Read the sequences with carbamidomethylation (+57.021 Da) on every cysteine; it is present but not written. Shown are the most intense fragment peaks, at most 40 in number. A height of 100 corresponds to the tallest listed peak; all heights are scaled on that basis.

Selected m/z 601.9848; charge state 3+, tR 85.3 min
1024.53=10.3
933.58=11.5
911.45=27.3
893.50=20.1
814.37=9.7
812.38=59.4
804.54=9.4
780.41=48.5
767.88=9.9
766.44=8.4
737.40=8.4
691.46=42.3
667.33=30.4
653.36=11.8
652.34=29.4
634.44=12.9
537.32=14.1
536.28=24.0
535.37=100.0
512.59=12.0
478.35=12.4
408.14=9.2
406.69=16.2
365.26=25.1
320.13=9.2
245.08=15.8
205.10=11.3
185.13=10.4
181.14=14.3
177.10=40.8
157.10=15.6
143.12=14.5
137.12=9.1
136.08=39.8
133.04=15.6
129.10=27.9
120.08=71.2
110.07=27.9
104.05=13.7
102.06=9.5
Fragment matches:
102.06  immonium E
104.05  immonium M
110.07  immonium H
129.10  a1
133.04  immonium C(cam)
136.08  immonium Y
157.10  b1
406.69  y6^2
536.28  b4
537.32  y4
652.34  y5
667.33  b5
767.88  y12^2
780.41  b6
812.38  y6
893.50  b7
911.45  y7
1024.53  y8
Candidate peptides:
#1 (carb)-LLHEMILVCDAYRK (confidence 99%)
Mods: carbamylation on the N-terminus
Elemental formula: C79H130N22O22S2
Calculated monoisotopic mass: 1802.9171 Da
Error: +8.5 ppm
Bond coverage: 9 of 13
Taxon: Homo sapiens
Measured neutral mass: 1802.933 Da

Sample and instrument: Taxon: Homo sapiens. The sample: extract: whole proteome; method: triplex SILAC (light/medium/heavy), basic reversed-phase fractionation, Q Exactive; silac mix: light DMSO, medium lenalidomide 1 uM, heavy lenalidomide 10 uM; fraction: 23. The digesting enzyme was trypsin. Fragmentation by HCD.